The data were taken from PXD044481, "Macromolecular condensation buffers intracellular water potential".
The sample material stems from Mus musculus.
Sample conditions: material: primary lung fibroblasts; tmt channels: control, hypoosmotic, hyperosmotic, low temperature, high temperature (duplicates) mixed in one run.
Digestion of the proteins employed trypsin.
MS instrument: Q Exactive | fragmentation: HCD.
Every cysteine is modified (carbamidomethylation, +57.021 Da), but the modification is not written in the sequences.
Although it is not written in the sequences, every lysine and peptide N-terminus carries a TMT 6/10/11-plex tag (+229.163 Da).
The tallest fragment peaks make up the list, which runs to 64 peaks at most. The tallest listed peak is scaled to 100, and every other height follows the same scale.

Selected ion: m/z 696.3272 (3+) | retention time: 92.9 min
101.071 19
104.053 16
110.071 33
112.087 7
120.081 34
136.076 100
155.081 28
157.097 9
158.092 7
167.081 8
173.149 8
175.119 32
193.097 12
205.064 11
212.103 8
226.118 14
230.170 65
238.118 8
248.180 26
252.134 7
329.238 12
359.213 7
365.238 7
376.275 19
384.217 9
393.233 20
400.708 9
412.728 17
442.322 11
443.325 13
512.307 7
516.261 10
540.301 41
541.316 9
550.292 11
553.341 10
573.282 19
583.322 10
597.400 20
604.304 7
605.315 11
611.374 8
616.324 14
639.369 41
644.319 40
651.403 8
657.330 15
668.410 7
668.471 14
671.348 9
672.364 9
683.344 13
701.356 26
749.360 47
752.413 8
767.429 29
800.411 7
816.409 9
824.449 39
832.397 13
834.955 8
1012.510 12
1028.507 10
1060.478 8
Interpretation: YFVQGM[Oxidation]GYM[Oxidation]PSASMTR
How sure: 98%
Modifications: oxidation on M6 and oxidation on M9
Formula: C88[13C]4H140N21[15N]O27S3
Monoisotopic mass: 2085.9525 Da
Error: +3.5 ppm
Cleavages seen: 8 of 15
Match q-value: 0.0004
Protein: Protein NDRG1 (Ndrg1, Q62433)
Protein positions: 307-322
Species: Mus musculus
Order not shown by the fragments: M6-G7, Y8-M9, P10-T15
Fragment assignments: Imm-Y 136.076, tag ion 230.170, y7 749.360, b3 639.369, b2 540.301, b5 824.449, Imm-F 120.081, y1 175.119, b4 767.429, b1 393.233, Imm-Q 101.071, Imm-M 104.053, y8-CH4SO 832.397, b7 1028.507, a3 611.374, a2 512.307, y1-NH3 158.092, a1 365.238, Imm-R-NH3 112.087